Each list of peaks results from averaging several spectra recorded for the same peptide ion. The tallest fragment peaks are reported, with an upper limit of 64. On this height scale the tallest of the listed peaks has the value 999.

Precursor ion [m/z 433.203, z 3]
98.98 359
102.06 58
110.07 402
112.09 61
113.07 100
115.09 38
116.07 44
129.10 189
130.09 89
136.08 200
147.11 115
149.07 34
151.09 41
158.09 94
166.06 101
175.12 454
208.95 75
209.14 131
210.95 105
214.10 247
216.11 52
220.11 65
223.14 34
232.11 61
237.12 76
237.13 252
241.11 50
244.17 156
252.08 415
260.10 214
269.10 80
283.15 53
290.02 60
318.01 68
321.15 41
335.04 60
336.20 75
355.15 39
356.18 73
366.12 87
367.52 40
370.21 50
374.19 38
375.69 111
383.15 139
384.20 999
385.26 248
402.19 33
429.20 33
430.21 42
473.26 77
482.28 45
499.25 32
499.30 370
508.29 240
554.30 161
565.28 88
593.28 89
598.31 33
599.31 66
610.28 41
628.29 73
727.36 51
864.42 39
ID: VHVHVEEGS[Phospho]PK - very strong
Calculated mass: 1296.5864 Da; Bond coverage: 5 of 10; Source protein: Universal stress protein F (uspF, P37903); Species: Escherichia coli
Assignments:
98.98 359 [?]
102.06 58 [Imm-E]
110.07 402 [Imm-H]
112.09 61 [?]
113.07 100 [?]
115.09 38 [?]
116.07 44 [?]
129.10 189 [y(1)-H2O]
130.09 89 [y(1)-NH3]
136.08 200 [?]
147.11 115 [y(1)]
149.07 34 [?]
151.09 41 [?]
158.09 94 [?]
166.06 101 [?]
175.12 454 [?]
208.95 75 [?]
209.14 131 [a(2)]
210.95 105 [?]
214.10 247 [?]
216.11 52 [?]
220.11 65 [?]
223.14 34 [?]
232.11 61 [?]
237.12 76 [?]
237.13 252 [b(2)]
241.11 50 [?]
244.17 156 [y(2)]
252.08 415 [?]
260.10 214 [?]
269.10 80 [?]
283.15 53 [?]
290.02 60 [?]
318.01 68 [?]
321.15 41 [?]
335.04 60 [?]
336.20 75 [b(3)]
355.15 39 [?]
356.18 73 [?]
366.12 87 [?]
367.52 40 [?]
370.21 50 [y(4)-H3PO4]
374.19 38 [internal HVH]
375.69 111 [?]
383.15 139 [?]
384.20 999 [?]
385.26 248 [?]
402.19 33 [?]
429.20 33 [?]
430.21 42 [?]
473.26 77 [b(4)]
482.28 45 [?]
499.25 32 [y(5)-H3PO4]
499.30 370 [?]
508.29 240 [?]
554.30 161 [?]
565.28 88 [?]
593.28 89 [?]
598.31 33 [?]
599.31 66 [?]
610.28 41 [?]
628.29 73 [y(6)-H3PO4]
727.36 51 [y(7)-H3PO4]
864.42 39 [y(8)-H3PO4]

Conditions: Sampled organism(s): Escherichia coli. Tandem mass spectra were obtained by HCD.